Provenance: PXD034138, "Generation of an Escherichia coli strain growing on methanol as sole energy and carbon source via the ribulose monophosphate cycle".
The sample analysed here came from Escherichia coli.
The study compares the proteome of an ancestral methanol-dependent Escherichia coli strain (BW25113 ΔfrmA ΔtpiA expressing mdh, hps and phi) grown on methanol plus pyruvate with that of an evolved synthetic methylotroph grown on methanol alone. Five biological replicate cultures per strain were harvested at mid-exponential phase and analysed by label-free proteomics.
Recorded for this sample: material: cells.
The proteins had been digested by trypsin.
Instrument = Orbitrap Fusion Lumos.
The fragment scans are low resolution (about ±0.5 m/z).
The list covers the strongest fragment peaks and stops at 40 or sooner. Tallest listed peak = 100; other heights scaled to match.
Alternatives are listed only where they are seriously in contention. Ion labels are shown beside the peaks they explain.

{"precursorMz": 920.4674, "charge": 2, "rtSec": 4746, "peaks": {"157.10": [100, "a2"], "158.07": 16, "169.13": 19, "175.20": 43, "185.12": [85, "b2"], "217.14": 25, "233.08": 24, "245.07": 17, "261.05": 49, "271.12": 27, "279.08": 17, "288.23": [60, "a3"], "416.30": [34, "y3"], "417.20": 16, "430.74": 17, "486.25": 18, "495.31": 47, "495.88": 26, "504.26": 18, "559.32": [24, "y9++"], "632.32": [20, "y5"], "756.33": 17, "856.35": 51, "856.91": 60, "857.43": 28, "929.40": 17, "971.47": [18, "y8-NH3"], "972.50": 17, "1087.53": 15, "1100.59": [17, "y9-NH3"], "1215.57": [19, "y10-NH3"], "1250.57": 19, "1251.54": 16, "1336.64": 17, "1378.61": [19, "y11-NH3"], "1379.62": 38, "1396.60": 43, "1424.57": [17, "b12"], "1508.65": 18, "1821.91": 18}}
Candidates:
- ALMEYDESLRSELRK: 90%
Elemental formula: C78H130N22O27S; Calculated monoisotopic mass: 1838.9196 Da; Matched intensity: 36%; Backbone bonds with an ion: 4 of 14; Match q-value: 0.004; From protein: Small ribosomal subunit protein uS9 (rpsI, P0A7X5); Protein positions: 86-100; Species: Escherichia coli; Measured neutral mass: 1838.920 Da; Order taken from the database: A1-L2, M3-D6, E7-R10, S11-E12, L13-K15